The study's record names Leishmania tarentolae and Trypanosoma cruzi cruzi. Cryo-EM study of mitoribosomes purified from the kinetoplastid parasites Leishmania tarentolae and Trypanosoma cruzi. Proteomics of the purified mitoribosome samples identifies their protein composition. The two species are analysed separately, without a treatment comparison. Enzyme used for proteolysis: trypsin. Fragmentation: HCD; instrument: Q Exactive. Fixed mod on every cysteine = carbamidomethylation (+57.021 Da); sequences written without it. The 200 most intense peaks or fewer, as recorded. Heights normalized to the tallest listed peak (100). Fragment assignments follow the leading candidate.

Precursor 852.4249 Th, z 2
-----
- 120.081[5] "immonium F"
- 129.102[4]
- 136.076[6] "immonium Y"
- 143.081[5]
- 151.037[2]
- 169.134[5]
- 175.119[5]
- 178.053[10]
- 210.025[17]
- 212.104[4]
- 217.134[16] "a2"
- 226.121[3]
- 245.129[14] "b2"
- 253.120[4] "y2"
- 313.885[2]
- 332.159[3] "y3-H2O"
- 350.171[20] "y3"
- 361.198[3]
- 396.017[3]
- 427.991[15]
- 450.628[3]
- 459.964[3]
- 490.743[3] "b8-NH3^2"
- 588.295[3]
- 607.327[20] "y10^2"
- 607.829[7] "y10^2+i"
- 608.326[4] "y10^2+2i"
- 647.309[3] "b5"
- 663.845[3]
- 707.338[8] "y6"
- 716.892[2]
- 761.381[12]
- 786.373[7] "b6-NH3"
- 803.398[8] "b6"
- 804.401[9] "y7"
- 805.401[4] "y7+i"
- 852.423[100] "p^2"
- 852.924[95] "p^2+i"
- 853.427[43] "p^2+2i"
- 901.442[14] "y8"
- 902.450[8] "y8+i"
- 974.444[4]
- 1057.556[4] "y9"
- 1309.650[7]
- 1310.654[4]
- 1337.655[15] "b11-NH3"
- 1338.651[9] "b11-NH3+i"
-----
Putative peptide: LMMDRRPPPPYPFS
Estimated confidence: 99%
Elemental formula: C78H118N20O19S2
Calculated monoisotopic mass: 1702.8324 Da
Mass error: +1.7 ppm
Backbone bonds with an ion: 8 of 13
Protein's organism: Leishmania tarentolae
Residues the ladder does not order: L1-M2, M3-D4, P9-Y11, F13-S14